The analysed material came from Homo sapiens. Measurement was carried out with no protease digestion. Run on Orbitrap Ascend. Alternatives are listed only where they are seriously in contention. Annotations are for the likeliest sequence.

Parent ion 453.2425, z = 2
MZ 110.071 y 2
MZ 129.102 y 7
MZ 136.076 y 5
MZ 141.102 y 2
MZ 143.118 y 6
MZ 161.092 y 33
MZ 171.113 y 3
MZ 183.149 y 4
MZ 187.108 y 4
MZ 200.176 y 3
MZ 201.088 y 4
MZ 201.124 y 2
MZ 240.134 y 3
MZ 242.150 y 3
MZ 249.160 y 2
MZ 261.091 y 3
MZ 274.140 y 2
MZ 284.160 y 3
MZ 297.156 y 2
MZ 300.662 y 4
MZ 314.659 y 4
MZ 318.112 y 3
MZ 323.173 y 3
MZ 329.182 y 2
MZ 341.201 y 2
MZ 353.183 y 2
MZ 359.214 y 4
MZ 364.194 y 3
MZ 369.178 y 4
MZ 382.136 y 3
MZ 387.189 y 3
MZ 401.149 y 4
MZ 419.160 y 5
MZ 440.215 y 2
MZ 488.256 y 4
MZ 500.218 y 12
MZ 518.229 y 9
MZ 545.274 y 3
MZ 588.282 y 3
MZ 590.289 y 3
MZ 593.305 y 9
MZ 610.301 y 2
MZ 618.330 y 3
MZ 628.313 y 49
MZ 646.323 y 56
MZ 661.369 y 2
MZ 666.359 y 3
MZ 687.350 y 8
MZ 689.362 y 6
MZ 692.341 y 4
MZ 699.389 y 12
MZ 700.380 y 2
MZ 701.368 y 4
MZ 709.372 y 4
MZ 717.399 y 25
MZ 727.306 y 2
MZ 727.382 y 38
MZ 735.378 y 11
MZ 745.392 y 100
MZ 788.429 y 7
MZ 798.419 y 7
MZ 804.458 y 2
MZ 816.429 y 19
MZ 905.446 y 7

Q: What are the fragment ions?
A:
m/z 143.118: VA-CO internal
m/z 161.092: y2
m/z 171.113: VA internal
m/z 200.176: a2
m/z 201.124: TV internal
m/z 242.150: y3-H2O
m/z 261.091: ME internal
m/z 314.659: b6-H2O++
m/z 318.112: MEG internal
m/z 329.182: GTVA internal
m/z 341.201: b3-H2O
m/z 359.214: b3
m/z 364.194: b7-H2O++
m/z 387.189: EGTV internal
m/z 419.160: MEGT internal
m/z 488.256: b4
m/z 545.274: b5
m/z 618.330: a6
m/z 628.313: b6-H2O
m/z 646.323: b6
m/z 717.399: a7
m/z 727.382: b7-H2O
m/z 745.392: b7
m/z 798.419: b8-H2O
m/z 816.429: b8

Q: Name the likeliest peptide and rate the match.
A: KVMEGTVAA (secure)